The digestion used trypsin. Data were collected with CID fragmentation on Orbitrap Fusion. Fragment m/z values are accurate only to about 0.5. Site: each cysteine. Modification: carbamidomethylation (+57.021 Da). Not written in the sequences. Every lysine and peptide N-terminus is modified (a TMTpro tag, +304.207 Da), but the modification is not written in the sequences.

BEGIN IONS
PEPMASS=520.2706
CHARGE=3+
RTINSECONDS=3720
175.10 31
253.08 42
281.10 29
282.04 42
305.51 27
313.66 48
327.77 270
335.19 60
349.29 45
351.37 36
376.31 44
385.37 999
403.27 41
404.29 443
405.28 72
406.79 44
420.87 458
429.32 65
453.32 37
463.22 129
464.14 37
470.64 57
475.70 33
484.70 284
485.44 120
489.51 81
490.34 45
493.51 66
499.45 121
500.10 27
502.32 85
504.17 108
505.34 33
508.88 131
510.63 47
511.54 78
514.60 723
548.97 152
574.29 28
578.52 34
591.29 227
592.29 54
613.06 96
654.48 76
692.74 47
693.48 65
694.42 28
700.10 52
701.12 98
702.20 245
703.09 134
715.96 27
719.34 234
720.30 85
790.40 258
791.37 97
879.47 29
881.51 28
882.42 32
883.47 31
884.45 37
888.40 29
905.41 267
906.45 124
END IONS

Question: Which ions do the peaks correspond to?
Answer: 385.37 b4++ | 514.60 prec-H2O+++ | 420.87 b5++ | 404.29 b1 | 484.70 b6++ | 327.77 b3++ | 905.41 y7 | 790.40 y6 | 719.34 y5 | 591.29 y4 | 548.97 b7++ | 463.22 y3 | 906.45 y7 isotope | 499.45 b2-H2O | 791.37 y6 isotope | 613.06 b8++ | 720.30 y5 isotope | 654.48 b3 | 405.28 b1 isotope | 335.19 y2 | 592.29 y4 isotope | 376.31 a1 | 464.14 y3 isotope | 453.32 y7++ | 175.10 y1 | 888.40 y7-NH3 | 574.29 y4-NH3

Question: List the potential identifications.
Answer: VLHDAQQQCR (prob. 0.99)